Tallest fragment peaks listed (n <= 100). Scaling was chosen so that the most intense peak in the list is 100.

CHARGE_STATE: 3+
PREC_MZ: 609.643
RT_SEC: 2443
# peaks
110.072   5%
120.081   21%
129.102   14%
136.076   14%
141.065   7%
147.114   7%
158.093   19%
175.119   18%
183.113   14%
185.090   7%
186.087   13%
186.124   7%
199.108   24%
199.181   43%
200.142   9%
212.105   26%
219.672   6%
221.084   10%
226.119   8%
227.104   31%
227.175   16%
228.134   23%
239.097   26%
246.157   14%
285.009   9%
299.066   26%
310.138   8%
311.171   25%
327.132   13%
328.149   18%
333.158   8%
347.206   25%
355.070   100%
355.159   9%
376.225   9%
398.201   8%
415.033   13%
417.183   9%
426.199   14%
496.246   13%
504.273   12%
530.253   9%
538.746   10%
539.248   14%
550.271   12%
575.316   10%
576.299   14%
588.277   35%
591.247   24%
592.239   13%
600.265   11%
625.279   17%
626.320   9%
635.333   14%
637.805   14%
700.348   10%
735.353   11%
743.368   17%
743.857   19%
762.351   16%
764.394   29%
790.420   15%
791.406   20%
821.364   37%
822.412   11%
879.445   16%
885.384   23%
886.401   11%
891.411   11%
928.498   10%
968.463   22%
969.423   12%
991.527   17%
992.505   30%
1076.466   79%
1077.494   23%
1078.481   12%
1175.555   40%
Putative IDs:
1. ILDPNVVGQEHYDTAR - 99%
Mods: none
Monoisotopic mass: 1825.8959 Da
Intensity explained: 33%
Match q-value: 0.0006
Order not shown by the fragments: P4-N5, G8-Q9, H11-D13
Fragment matches: y(1) = 175.119; y(2) = 246.157; y(3) = 347.206; y(6) = 762.351; y(7) = 891.411; y(9) = 1076.466; y(9)++ = 538.746; y(10) = 1175.555; y(10)++ = 588.277; y(11)++ = 637.805; y(13)++ = 743.368; b(2) = 227.175; y(1)-NH3 = 158.093; b(6)-NH3 = 635.333; a(2) = 199.181; int(PNV) = 311.171; int(DPN) = 327.132; int(DPNV) = 426.199; immonium H = 110.072; immonium Y = 136.076; y(9)++ isotope = 539.248

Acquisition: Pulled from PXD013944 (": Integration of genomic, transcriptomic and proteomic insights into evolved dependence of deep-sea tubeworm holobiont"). Conditions of this sample: organism: Paraescarpia echinospica with endosymbiont; material: trophosome; setting: deep-sea cold seep. The protein sample was treated with trypsin for digestion. Acquisition instrument: LTQ Orbitrap.